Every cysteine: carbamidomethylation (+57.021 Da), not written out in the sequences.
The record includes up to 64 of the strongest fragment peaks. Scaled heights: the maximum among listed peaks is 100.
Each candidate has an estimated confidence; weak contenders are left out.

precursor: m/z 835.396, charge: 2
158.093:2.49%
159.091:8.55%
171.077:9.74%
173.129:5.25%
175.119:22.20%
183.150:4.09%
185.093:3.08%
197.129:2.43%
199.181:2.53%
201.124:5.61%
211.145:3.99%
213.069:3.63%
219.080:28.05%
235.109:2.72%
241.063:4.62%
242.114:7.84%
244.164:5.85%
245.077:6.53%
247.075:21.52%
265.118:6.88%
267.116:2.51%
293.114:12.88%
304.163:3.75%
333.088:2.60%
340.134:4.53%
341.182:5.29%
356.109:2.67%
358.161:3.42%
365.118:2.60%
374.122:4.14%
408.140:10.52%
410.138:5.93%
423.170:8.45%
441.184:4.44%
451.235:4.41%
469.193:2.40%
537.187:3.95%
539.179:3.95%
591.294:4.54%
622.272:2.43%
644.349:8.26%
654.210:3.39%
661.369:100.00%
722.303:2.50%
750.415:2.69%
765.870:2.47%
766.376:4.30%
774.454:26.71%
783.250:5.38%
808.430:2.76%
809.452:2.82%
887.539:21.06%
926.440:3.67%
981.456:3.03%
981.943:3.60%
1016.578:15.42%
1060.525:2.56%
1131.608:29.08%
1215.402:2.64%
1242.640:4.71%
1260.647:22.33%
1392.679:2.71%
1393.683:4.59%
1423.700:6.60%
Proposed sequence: DMYEDELIPLFER, 99%
Mods: none; Monoisotopic mass: 1668.7705 Da; Matched intensity: 74%; Order not fixed by the main ion series: D1-M2, P9-L10
Identified fragments: y5 661.37; y9 1131.61; a2 219.08; y6 774.45; y10 1260.65; y1 175.12; b2 247.08; y7 887.54; y8 1016.58; int(YE) 293.11; int(YED) 408.14; y5-NH3 644.35; int(YE-CO) 265.12; y11 1423.70; int(ED) 245.08; b3 410.14; b6 783.25; y10-H2O 1242.64; y3 451.24; int(EDE) 374.12; int(IP-CO) 183.15; int(IP) 211.15; int(YEDE) 537.19; b4 539.18; y2 304.16; int(DEL) 358.16; b5 654.21; int(EDE-H2O) 356.11; y1-NH3 158.09

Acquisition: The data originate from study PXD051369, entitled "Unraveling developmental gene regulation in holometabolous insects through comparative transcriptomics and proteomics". The sample was sourced from Bombyx mori. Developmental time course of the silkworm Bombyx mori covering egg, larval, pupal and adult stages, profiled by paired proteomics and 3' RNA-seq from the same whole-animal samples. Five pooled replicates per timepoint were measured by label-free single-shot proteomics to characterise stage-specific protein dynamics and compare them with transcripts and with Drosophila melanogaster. Sample conditions: material: whole animal; time: egg, freshly laid (white); stage: egg. Proteolysis was carried out with trypsin. Fragment spectra were generated by HCD and measured on Orbitrap Exploris 480.